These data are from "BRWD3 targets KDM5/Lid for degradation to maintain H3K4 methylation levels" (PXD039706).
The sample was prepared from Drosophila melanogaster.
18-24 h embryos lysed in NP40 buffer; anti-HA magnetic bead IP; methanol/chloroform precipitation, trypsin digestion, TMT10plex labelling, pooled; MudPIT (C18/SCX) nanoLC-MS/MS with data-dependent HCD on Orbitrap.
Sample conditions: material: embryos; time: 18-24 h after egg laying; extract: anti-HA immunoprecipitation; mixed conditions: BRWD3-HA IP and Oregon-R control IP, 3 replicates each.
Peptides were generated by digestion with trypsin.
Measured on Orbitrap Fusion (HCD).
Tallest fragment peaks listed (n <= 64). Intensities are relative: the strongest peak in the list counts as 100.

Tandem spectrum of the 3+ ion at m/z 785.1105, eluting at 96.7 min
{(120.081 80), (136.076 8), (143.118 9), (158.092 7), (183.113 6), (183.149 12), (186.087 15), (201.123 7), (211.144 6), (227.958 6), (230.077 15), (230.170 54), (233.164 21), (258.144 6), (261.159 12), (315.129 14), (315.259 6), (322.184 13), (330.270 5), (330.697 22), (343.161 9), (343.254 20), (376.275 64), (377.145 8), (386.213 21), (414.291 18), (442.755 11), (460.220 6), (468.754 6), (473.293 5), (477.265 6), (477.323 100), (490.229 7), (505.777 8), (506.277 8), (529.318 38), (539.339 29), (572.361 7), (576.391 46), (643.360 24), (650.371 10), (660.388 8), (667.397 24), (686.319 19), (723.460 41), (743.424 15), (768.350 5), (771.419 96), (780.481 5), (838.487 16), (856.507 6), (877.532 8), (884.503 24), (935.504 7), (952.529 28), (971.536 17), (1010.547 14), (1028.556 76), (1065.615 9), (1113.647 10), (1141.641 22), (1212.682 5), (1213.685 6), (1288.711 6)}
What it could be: {"(+229.16)-IADNQLSGIFLNDFVTK(+229.16)": "almost certain"}
Modified residues: a TMT 6/10/11-plex tag on the N-terminus and a TMT 6/10/11-plex tag on K17
Theoretical neutral mass: 2352.3095 Da
Bond coverage: 16 of 16
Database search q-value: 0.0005
Source protein: EG:8D8.1 protein (fs(1)N, O76904)
Precursor neutral mass: 2352.310 Da
Peptide ends: one end was not made by the enzyme
Assignments:
{(120.081 80) (imm(F)), (136.076 8) (unknown), (143.118 9) (unknown), (158.092 7) (unknown), (183.113 6) (internal-LS-H2O), (183.149 12) (unknown), (186.087 15) (unknown), (201.123 7) (internal-LS), (211.144 6) (unknown), (227.958 6) (unknown), (230.077 15) (internal-DN), (230.170 54) (intact tag), (233.164 21) (internal-IF-CO), (258.144 6) (internal-LSG), (261.159 12) (internal-IF), (315.129 14) (unknown), (315.259 6) (a1), (322.184 13) (unknown), (330.270 5) (unknown), (330.697 22) (unknown), (343.161 9) (internal-LND), (343.254 20) (b1), (376.275 64) (y1), (377.145 8) (internal-NDF), (386.213 21) (unknown), (414.291 18) (b2), (442.755 11) (unknown), (460.220 6) (unknown), (468.754 6) (unknown), (473.293 5) (unknown), (477.265 6) (unknown), (477.323 100) (y2), (490.229 7) (internal-FLND), (505.777 8) (unknown), (506.277 8) (unknown), (529.318 38) (b3), (539.339 29) (unknown), (572.361 7) (unknown), (576.391 46) (y3), (643.360 24) (b4), (650.371 10) (unknown), (660.388 8) (unknown), (667.397 24) (unknown), (686.319 19) (unknown), (723.460 41) (y4), (743.424 15) (a5), (768.350 5) (unknown), (771.419 96) (b5), (780.481 5) (unknown), (838.487 16) (y5), (856.507 6) (a6), (877.532 8) (unknown), (884.503 24) (b6), (935.504 7) (y6-NH3), (952.529 28) (y6), (971.536 17) (b7), (1010.547 14) (b8-H2O), (1028.556 76) (b8), (1065.615 9) (y7), (1113.647 10) (a9), (1141.641 22) (b9), (1212.682 5) (y8), (1213.685 6) (y8 isotope), (1288.711 6) (b10)}